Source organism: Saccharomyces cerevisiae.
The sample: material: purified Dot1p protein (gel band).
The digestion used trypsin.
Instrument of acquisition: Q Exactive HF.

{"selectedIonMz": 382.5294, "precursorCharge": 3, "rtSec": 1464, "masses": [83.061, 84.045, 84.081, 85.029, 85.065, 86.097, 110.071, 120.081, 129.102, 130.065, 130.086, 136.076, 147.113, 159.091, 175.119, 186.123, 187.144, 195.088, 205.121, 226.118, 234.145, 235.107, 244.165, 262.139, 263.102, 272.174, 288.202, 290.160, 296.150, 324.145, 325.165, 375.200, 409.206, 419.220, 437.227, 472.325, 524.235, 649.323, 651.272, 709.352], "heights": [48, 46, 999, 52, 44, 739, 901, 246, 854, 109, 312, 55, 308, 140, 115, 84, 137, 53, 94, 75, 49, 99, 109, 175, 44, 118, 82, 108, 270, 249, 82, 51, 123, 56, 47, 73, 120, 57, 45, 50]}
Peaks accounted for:
m/z 84.081: Imm-K-NH3
m/z 86.097: Imm-L/I
m/z 110.071: Imm-H
m/z 120.081: Imm-F
m/z 129.102: y1-H2O
m/z 130.086: y1-NH3
m/z 147.113: y1
m/z 159.091: Imm-W
m/z 186.123: internal GK
m/z 235.107: internal DF-CO
m/z 262.139: y2
m/z 263.102: internal DF
m/z 296.150: a2
m/z 324.145: b2
m/z 409.206: y3
m/z 419.220: b3-H2O
m/z 437.227: b3
m/z 524.235: y4
m/z 709.352: y6
Proposed peptides:
1) HWIGKDFDK - secure, 99%
Modifications: none
Molecular formula: C54H76N14O14
Calculated monoisotopic mass: 1144.5665 Da
Precursor mass error: -0.2 ppm
Intensity explained: 78%
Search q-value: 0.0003
Taxon: Saccharomyces cerevisiae